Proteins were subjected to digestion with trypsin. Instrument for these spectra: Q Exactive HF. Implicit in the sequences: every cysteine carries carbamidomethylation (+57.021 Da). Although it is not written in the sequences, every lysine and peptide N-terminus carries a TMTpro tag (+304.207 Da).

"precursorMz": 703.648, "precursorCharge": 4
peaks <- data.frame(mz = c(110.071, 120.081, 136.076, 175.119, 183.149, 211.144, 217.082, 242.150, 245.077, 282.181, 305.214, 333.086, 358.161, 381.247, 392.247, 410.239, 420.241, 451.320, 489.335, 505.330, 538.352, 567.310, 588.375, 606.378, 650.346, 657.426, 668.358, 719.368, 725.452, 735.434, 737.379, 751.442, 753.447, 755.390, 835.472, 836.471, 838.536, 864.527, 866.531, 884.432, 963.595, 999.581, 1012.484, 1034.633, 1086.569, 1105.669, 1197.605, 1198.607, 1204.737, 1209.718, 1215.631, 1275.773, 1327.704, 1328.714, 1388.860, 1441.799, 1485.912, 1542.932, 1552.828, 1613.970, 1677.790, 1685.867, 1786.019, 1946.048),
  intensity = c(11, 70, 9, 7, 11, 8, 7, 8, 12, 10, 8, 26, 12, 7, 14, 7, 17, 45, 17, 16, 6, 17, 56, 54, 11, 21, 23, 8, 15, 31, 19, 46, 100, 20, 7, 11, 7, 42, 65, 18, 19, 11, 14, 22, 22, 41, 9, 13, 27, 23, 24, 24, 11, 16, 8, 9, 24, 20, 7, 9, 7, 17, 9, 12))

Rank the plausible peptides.
SITFLCGDAGPLAVAAVLYHK
Estimated confidence: 0.99
Other candidates: none close

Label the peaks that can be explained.
- y1, 451.320
- y2, 588.375
- y3, 751.442
- y4, 864.527
- y5, 963.595
- y6, 1034.633
- y7, 1105.669
- y8, 1204.737
- y9, 1275.773
- y10, 1388.860
- y11, 1485.912
- y12, 1542.932
- y13, 1613.970
- y15, 1786.019
- y16, 1946.048
- b1, 392.247
- b2, 505.330
- b3, 606.378
- b4, 753.447
- b5, 866.531
- b8, 1198.607
- b4-H2O, 735.434
- a4, 725.452
- a5, 838.536
- PL-CO internal, 183.149
- PL internal, 211.144
- AVA internal, 242.150
- PLA internal, 282.181
- CGD internal, 333.086
- PLAV internal, 381.247
- immonium H, 110.071
- immonium F, 120.081
- immonium Y, 136.076
- tag ion, 305.214
Further peaks fit a co-eluting peptide: DFTSEQIDEILQNHTEIVFAR (4+), giving y1 175.119, b2 567.310, b3 668.358, b4 755.390, y7 835.472, b5 884.432, b6 1012.484, y9 1086.569, y11 1327.704